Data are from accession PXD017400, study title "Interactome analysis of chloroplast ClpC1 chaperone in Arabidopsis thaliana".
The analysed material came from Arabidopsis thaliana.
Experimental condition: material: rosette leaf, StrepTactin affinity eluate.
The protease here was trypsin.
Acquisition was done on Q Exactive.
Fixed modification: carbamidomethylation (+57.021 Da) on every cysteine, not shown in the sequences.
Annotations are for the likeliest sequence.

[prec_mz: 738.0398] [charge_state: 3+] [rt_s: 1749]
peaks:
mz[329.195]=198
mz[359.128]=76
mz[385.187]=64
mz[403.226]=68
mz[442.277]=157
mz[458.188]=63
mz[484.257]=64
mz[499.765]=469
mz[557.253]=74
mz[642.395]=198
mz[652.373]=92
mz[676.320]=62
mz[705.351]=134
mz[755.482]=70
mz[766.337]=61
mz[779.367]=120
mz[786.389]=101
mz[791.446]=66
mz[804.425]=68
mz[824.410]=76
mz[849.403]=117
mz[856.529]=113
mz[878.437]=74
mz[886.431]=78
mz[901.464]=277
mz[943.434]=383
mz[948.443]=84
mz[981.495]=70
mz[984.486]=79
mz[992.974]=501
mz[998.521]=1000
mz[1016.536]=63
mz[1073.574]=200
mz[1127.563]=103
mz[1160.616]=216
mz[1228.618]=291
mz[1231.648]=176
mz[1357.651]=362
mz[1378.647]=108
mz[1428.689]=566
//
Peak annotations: y4 at 676.32; y6 at 901.46; y7 at 998.52; y7^2+ at 499.77; y8 at 1127.56; y9 at 1228.62; y10 at 1357.65; y11 at 1428.69; y15^2+ at 943.43; y16^2+ at 992.97; y7-17 at 981.50; VDEN internal at 458.19; PPKWWE internal at 824.41
Suggested sequence: VKVDENVAETEPPKWWER
Probability: 0.99
Runners-up: none
Elemental formula: C100H150N26O31
Theoretical neutral mass: 2211.0960 Da
Error: +0.7 ppm
Order not shown by the fragments: V1-K2, D4-V7, P13-K14, W15-R18